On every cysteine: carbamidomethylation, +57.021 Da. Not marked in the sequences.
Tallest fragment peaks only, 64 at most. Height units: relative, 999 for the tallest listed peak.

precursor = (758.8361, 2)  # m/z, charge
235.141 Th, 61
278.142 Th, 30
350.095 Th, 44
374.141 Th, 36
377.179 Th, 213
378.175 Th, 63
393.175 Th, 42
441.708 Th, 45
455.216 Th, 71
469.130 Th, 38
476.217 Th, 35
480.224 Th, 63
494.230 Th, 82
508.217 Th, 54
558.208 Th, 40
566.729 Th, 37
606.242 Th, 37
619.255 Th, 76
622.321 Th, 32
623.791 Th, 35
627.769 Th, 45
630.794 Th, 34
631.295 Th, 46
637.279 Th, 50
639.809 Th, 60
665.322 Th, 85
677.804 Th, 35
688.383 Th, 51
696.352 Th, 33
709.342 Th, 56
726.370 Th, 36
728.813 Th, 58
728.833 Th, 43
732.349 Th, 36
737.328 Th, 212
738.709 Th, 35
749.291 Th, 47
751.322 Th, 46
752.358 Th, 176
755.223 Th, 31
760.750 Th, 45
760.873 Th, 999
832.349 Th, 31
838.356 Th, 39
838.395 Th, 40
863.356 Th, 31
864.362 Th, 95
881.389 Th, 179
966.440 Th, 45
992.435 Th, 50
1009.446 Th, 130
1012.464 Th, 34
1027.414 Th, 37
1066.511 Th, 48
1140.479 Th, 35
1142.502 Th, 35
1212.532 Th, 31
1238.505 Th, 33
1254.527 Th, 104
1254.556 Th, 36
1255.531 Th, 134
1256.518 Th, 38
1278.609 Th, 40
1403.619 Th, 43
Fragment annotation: {"377.179": "b3", "881.389": "y7", "752.358": "y6", "1009.446": "y8", "864.362": "y7-17", "665.322": "y5", "494.230": "y4", "619.255": "b5-17", "480.224": "a4", "235.141": "a2", "508.217": "b4", "992.435": "y8-17", "627.769": "y10^2+", "393.175": "y3", "1254.556": "y10", "1140.479": "y9", "476.217": "y4-18"}
Peptide: YVNMQESK[Carbamyl]TDMK
Confidence: 90%
Theoretical neutral mass: 1515.6698 Da
Bonds covered: 8 of 11

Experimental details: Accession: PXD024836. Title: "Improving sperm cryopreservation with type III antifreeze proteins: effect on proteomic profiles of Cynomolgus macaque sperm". Sample conditions: organism: Macaca fascicularis; material: sperm. Proteins were cut into peptides with trypsin. Data acquired on timsTOF Pro.